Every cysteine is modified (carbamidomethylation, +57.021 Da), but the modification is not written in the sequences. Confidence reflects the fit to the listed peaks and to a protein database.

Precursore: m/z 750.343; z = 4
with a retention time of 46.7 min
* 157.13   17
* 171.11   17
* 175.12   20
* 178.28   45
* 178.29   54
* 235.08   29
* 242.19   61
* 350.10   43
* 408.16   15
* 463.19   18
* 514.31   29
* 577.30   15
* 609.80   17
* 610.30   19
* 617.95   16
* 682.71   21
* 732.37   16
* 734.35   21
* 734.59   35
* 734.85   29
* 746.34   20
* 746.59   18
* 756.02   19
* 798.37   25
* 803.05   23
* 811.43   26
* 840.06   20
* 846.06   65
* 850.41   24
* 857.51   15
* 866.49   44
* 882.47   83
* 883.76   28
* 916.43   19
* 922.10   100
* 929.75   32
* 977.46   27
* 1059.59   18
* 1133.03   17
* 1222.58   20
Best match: no confident match

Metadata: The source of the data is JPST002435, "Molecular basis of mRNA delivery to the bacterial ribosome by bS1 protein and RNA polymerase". Material from Escherichia coli was analysed. The protease used was trypsin. MS2 spectra: HCD, acquired on Orbitrap Fusion Lumos.